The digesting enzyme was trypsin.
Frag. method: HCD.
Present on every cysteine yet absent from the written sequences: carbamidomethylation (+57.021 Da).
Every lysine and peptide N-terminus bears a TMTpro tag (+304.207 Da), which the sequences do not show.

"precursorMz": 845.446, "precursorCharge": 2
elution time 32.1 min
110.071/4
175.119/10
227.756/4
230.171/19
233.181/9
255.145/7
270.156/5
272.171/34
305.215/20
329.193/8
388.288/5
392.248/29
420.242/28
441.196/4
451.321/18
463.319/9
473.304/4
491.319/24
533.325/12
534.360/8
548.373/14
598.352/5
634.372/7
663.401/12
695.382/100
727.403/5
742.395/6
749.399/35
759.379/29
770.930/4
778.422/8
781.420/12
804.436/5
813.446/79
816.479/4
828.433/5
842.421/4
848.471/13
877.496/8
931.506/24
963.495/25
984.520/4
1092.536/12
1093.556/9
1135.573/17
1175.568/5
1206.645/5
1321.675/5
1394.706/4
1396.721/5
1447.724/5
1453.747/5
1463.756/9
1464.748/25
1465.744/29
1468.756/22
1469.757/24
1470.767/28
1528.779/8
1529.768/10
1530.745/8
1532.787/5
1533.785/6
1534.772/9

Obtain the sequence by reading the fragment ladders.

The precursor, m/z 845.446 with charge state 2+, has neutral mass 1688.877 Da.

y ladder, starting at 19.018 for water plus a proton, read from the C-terminus:
y1 451.321: +432.303 = K(+304.21)
y2 598.352: +147.031 = M(+15.99)
y3 727.403: +129.051 = E
y4 842.421: +115.018 = D
From the last y ion to the intact peptide (MH+): 847.46 = a gap that this step does not resolve

Series: b; read from: N-terminus; start: a proton (1.007):
b1 420.242: +419.235 = D with the terminal +304.21
b2 533.325: +113.083 = L/I
b3 634.372: +101.047 = T
b4 749.399: +115.027 = D
b5 848.471: +99.072 = V
b6 963.495: +115.024 = D
b7 1092.536: +129.041 = E
From the last b ion to the whole peptide (MH+, less water): 579.34 = possibly K(+304.21) + M(+15.99)

Peptide match DITDVDEM[Oxidation]K; calc. mass 1688.879 Da. The ladders do not distinguish L from I.

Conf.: 0.99
Peak annotations: y(1) 451.321 | y(2) 598.352 | y(3) 727.403 | y(4) 842.421 | b(1) 420.242 | b(2) 533.325 | b(3) 634.372 | b(4) 749.399 | b(5) 848.471 | b(6) 963.495 | b(7) 1092.536 | y(2)-CH4SO 534.360 | y(3)-CH4SO 663.401 | y(4)-CH4SO 778.422 | y(5)-CH4SO 877.496 | y(8)-CH4SO 1206.645 | b(8)-CH4SO 1175.568 | a(1) 392.248 | precursor-CH4SO^2 813.446 | whole tag 305.215